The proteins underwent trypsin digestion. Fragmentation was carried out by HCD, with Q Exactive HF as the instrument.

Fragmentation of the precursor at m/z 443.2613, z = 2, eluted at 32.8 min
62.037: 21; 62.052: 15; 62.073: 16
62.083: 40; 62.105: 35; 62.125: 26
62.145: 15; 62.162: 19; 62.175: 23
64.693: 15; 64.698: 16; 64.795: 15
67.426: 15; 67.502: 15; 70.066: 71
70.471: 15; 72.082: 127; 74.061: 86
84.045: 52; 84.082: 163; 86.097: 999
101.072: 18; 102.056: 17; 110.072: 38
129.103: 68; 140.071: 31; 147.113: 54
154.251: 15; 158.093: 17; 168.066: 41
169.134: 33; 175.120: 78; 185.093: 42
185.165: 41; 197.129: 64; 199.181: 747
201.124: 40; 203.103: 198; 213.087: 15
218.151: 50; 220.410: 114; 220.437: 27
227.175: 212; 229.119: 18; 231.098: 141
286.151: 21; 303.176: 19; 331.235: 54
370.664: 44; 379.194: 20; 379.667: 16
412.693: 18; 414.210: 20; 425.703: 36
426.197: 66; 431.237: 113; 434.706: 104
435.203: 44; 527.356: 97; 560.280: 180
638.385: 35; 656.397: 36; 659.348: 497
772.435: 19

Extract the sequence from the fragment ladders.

A precursor at m/z 443.2613 with charge 2+ means a neutral mass of 884.508 Da.

Stepping through the y ions from the C-terminus, beginning from water plus a proton (19.018):
y1 175.120: +156.102 = R
y2 303.176: +128.056 = Q
y3 431.237: +128.061 = Q
y4 560.280: +129.043 = E
y5 659.348: +99.068 = V
y6 772.435: +113.087 = L/I
MH+ - last y ion: 113.08 = L/I

The spectrum is assigned to LIVEQQR, calculated mass 884.508 Da. These steps cannot tell L from I.

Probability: 99%
Peak identities: y1 +R at 175.120; y2 +Q at 303.176; y3 +Q at 431.237; y4 +E at 560.280; y5 +V at 659.348; y6 +I at 772.435; b2 +LI at 227.175; y1-NH3 at 158.093; y2-NH3 at 286.151; y3-NH3 at 414.210; a2 at 199.181; int(VE-CO) at 201.124; int(VE) at 229.119; Imm-V at 72.082; Imm-E-H2O at 84.045; Imm-L/I at 86.097; Imm-Q at 101.072; Imm-E at 102.056